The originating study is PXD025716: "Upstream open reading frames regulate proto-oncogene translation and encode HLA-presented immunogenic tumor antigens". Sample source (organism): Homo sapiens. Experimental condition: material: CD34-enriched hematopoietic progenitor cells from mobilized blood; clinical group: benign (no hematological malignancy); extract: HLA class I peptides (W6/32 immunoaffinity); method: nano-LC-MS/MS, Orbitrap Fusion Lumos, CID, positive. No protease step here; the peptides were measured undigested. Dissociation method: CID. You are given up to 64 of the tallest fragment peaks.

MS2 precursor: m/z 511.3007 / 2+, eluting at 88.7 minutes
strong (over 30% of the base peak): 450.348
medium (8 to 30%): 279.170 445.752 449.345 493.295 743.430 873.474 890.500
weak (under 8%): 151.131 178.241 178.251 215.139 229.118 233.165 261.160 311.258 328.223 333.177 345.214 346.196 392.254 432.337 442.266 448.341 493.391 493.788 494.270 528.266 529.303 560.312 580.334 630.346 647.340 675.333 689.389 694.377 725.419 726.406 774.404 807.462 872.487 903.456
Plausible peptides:
* TLLNSTLFL (0.99)
Modifications: none
Calculated mass: 1020.5855 Da
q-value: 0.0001
Measured neutral mass: 1020.587 Da
Stretches of unproven order: T1-L2
Annotated peaks:
- 890.50: b8
- 743.43: b7
- 279.17: y2
- 873.47: b8-NH3
- 726.41: b7-NH3
- 442.27: b4
- 725.42: b7-H2O
- 580.33: y5
- 392.25: y3
- 529.30: b5
- 630.35: b6
- 872.49: b8-H2O
- 694.38: y6
- 328.22: b3
- 215.14: b2
- 807.46: y7
- 261.16: y2-H2O